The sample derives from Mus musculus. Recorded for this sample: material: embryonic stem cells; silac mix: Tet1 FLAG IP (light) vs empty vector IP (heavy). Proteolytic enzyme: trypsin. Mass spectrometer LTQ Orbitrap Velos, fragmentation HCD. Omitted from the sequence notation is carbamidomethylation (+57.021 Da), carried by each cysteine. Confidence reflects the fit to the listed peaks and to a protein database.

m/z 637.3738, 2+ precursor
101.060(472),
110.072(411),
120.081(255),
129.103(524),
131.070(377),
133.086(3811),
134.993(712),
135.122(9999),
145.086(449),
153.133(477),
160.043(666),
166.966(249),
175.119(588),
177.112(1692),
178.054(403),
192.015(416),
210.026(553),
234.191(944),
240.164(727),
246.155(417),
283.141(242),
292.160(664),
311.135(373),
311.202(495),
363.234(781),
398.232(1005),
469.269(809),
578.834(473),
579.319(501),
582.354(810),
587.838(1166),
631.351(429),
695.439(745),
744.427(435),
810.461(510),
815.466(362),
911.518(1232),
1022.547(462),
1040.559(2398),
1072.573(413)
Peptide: VK[Label:13C(6)]ETDILASASK[Label:13C(6)] (prob. 0.99)
Chemical formula: C42[13C]12H96N14O20
Monoisotopic mass: 1272.7328 Da
Intensity explained: 60%
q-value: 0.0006
Organism: Mus musculus
Measured neutral mass: 1272.733 Da
Residues whose order the peaks leave open: none
Peak identities:
ion	m/z
y(1)-18	135.122
y(10)	1040.559
y(9)	911.518
y(11)^2	587.838
y(4)	398.232
b(2)	234.191
y(6)	582.354
y(5)	469.269
b(3)	363.234
y(7)	695.439
y(2)	240.164
y(8)	810.461
y(3)	311.202
y(1)	153.133
y(11)-18^2	578.834
y(10)-18	1022.547